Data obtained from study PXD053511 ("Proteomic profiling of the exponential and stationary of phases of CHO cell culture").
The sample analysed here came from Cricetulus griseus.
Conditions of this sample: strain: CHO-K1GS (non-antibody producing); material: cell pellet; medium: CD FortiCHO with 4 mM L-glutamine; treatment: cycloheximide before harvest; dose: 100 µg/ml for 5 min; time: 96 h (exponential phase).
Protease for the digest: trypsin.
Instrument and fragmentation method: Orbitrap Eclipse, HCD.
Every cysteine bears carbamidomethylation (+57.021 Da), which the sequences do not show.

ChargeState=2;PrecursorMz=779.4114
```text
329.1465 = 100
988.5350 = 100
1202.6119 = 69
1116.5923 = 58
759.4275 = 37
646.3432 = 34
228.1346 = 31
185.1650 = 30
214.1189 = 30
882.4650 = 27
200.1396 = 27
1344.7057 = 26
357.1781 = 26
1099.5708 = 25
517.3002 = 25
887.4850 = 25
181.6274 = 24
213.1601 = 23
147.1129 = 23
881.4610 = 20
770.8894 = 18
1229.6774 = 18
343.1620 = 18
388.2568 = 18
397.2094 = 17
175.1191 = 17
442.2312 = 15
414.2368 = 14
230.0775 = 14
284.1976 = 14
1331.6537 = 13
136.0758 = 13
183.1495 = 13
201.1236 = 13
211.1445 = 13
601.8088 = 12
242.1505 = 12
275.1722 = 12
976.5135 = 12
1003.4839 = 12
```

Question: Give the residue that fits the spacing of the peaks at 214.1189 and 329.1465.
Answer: Between the peaks lies a gap of 115.0276, matching aspartate (D), for which the residue mass is 115.0269.

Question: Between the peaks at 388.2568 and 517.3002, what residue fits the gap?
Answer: A difference of 129.0434 is observed; it matches glutamate (E), residue mass 129.0426.

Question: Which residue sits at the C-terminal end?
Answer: That is lysine (K).

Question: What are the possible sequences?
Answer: VNDLQTQLEELQK - secure, 99%

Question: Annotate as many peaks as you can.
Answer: 147.11 [y1]; 214.12 [b2]; 230.08 [int(ND)]; 242.15 [int(LQ)]; 275.17 [y2]; 329.15 [b3]; 343.16 [int(NDL)]; 357.18 [int(DLQ)]; 388.26 [y3]; 414.24 [a4]; 442.23 [b4]; 517.30 [y4]; 646.34 [y5]; 759.43 [y6]; 887.49 [y7]; 988.54 [y8]; 1099.57 [y9-NH3]; 1116.59 [y9]; 1229.68 [y10]; 1344.71 [y11]

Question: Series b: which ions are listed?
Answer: b2, b3 and b4.

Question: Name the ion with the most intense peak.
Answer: Peak at m/z 329.1465, assigned b3: the first 3 residues (VND), charge 1+.

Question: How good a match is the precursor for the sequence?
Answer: Using the theoretical m/z of 779.4096, one obtains an error of +2.3 ppm.

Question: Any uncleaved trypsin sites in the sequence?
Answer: Zero missed sites.